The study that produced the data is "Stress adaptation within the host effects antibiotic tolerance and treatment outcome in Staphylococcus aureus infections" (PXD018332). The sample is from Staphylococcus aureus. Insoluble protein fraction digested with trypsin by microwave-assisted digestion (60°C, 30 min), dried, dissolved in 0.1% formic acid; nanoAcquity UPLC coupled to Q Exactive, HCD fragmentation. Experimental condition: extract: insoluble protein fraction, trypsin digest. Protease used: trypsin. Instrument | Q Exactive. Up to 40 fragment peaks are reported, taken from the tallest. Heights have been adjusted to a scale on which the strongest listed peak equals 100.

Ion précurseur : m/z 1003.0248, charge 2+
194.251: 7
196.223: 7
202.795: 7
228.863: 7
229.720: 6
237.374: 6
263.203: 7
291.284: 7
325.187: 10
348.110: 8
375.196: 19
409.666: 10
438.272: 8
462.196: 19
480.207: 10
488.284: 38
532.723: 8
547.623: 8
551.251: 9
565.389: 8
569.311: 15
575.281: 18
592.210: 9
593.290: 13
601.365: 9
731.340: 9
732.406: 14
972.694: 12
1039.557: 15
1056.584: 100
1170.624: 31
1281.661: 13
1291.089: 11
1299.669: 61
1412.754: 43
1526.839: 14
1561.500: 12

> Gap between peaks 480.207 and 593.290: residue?
The interval measures 113.083 and matches leucine or isoleucine (L/I), residue mass 113.084.

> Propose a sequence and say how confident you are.
YSQTLIENPGGLMIINNK
Match confidence: 99%

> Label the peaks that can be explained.
| m/z | ion |
|---|---|
| 375.196 | y(3) |
| 488.284 | y(4) |
| 601.365 | y(5) |
| 732.406 | y(6) |
| 1056.584 | y(10) |
| 1170.624 | y(11) |
| 1299.669 | y(12) |
| 1412.754 | y(13) |
| 480.207 | b(4) |
| 593.290 | b(5) |
| 1039.557 | y(10)-17 |
| 1281.661 | y(12)-18 |
| 462.196 | b(4)-18 |
| 575.281 | b(5)-18 |
| 325.187 | PGGL internal |
| 569.311 | PGGLMI internal |

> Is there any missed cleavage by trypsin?
No.

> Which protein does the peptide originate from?
Sensor protein SrrB (srrB, Q9L523), residues 70 to 87; number of other genes with the same peptide: 4.

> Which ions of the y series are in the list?
y3, y4, y5, y6, y10, y11, y12 and y13.